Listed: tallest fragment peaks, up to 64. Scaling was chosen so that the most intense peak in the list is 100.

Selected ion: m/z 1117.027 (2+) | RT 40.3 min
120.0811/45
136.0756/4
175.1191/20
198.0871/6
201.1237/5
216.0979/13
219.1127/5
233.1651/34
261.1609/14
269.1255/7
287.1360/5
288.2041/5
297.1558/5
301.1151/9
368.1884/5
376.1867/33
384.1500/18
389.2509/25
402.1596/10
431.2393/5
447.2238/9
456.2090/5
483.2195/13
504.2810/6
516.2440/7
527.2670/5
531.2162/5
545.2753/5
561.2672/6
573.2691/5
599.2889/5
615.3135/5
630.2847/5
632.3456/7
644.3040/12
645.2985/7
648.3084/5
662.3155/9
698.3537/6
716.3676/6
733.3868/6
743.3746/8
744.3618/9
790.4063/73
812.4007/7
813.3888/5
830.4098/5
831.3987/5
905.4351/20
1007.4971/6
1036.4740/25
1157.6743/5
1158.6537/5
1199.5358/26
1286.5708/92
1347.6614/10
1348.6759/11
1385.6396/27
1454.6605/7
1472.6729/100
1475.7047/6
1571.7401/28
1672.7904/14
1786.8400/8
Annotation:
175.1191 y1
288.2041 y2
389.2509 y3
504.2810 y4
733.3868 y6
790.4063 y7
905.4351 y8
1036.4740 y9
1199.5358 y10
1286.5708 y11
1385.6396 y12
1472.6729 y13
1571.7401 y14
1672.7904 y15
1786.8400 y16
261.1609 b2
376.1867 b3
447.2238 b4
561.2672 b5
662.3155 b6
615.3135 y5-NH3
1454.6605 y13-H2O
644.3040 b6-H2O
743.3746 b7-H2O
744.3618 b7-NH3
830.4098 b8-H2O
233.1651 a2
198.0871 internal NT-H2O
201.1237 internal TV
216.0979 internal NT
269.1255 internal ANT-H2O
287.1360 internal ANT
301.1151 internal DAN
402.1596 internal DANT
120.0811 imm. F
136.0756 imm. Y
Peptide: FIDANTVSVSYMDGTQDTIR
Est. probability: 0.99
Other contenders: none close
PTMs: none
Cleavages seen: 17 of 19

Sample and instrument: Proteolysis: trypsin. Acquisition was done on Q Exactive.